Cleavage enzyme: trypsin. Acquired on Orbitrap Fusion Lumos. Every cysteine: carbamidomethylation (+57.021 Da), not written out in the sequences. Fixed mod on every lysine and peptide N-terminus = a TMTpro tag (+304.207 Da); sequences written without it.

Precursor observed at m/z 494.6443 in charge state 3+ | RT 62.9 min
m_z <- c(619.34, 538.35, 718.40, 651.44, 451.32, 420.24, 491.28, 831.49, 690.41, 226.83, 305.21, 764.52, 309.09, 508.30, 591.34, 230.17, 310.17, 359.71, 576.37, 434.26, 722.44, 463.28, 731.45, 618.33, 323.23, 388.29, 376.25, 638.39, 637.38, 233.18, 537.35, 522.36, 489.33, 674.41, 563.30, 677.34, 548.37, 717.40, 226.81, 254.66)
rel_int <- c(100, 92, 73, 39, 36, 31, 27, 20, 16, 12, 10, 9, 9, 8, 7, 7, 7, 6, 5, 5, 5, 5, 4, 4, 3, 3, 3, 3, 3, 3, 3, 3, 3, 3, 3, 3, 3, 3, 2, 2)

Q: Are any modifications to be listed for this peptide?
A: Yes, the peptide is modified: deamidation on N1.

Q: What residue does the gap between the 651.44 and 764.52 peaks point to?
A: That is a gap of 113.08, so it matches leucine or isoleucine (L/I) (residue mass 113.08).

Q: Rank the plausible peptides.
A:
1) N[Deamidated]AQVLISK [0.99]

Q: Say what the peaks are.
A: 451.32: y1, 538.35: y2, 651.44: y3, 764.52: y4, 420.24: b1, 491.28: b2, 619.34: b3, 718.40: b4, 831.49: b5, 463.28: a2, 591.34: a3, 690.41: a4, 305.21: intact tag

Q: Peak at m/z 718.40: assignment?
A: m/z 718.40 is b4: the first 4 residues (NAQV), charge 1+.